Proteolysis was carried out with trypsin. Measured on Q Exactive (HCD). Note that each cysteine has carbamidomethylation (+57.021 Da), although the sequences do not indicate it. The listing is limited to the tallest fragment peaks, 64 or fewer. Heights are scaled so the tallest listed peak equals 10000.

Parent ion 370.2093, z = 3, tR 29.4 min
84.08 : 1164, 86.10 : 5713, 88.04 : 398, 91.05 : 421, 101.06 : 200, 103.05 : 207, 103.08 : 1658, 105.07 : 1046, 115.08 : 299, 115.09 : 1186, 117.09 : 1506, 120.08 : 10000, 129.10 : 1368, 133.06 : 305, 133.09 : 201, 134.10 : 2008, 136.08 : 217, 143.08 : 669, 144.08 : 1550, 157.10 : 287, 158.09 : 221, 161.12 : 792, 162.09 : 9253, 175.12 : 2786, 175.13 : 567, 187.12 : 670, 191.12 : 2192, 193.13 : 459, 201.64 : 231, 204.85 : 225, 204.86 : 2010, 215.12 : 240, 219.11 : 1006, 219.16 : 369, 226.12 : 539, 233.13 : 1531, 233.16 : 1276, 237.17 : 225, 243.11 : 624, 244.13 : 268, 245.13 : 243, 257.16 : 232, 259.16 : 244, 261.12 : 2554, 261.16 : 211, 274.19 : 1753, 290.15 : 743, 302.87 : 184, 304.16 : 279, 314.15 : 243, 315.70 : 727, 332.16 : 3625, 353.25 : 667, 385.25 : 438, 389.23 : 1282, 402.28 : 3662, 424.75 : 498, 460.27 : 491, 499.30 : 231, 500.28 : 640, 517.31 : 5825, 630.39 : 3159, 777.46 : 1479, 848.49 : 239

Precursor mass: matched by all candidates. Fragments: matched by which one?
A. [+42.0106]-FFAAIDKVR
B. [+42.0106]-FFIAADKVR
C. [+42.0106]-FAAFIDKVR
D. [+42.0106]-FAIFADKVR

Select C ([+42.0106]-FAAFIDKVR).

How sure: probable, 85%
Marked peaks:
* 175.12 = y1
* 274.19 = y2
* 402.28 = y3
* 201.64 = y3²⁺
* 517.31 = y4
* 259.16 = y4²⁺
* 630.39 = y5
* 315.70 = y5²⁺
* 777.46 = y6
* 389.23 = y6²⁺
* 848.49 = y7
* 424.75 = y7²⁺
* 460.27 = y8²⁺
* 261.12 = b2
* 332.16 = b3
* 158.09 = y1-NH3
* 257.16 = y2-NH3
* 385.25 = y3-NH3
* 193.13 = y3-NH3²⁺
* 499.30 = y4-H2O
* 500.28 = y4-NH3
* 243.11 = b2-H2O
* 314.15 = b3-H2O
* 162.09 = a1
* 233.13 = a2
* 304.16 = a3
* 115.09 = int AA-CO
* 143.08 = int AA
* 191.12 = int AF-CO
* 219.11 = int AF
* 233.16 = int FI-CO
* 244.13 = int DK
* 261.16 = int FI
* 290.15 = int AAF
* 84.08 = imm(K-NH3)
* 86.10 = imm(L/I)
* 88.04 = imm(D)
* 120.08 = imm(F)